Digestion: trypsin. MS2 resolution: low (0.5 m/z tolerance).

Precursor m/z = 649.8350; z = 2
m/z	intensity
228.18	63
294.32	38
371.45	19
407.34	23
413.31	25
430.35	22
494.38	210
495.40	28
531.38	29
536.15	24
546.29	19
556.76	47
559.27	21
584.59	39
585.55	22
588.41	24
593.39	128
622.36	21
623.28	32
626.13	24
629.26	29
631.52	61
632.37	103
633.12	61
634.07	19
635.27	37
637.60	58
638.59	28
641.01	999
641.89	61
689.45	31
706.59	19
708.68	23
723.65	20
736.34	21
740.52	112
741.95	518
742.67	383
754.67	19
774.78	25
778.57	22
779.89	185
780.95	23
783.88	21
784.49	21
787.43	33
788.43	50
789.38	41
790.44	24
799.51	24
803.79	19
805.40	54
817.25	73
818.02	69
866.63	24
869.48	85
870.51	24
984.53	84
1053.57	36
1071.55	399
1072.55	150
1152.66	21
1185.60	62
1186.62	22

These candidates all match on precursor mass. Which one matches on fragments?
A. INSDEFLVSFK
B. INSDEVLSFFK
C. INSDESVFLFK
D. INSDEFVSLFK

INSDEFVSLFK, option D. The b and y ions that match come to 13 for A, 13 for B, 13 for C and 16 for D.

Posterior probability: 99%
Labelled peaks: {"parent-H2O++": 641.01, "y(9)": 1071.55, "y(4)": 494.38, "y(9) iso1": 1072.55, "y(5)": 593.39, "y(6)": 740.52, "y(7)": 869.48, "y(8)": 984.53, "b(2)": 228.18, "y(10)": 1185.60, "b(7)": 805.40, "b(7)-NH3": 788.43, "y(2)": 294.32, "y(9)-H2O": 1053.57, "b(7)-H2O": 787.43, "y(4) iso1": 495.40, "b(4)-NH3": 413.31, "y(7) iso1": 870.51, "y(3)": 407.34, "y(10) iso1": 1186.62, "b(4)": 430.35, "b(5)": 559.27, "b(10)": 1152.66}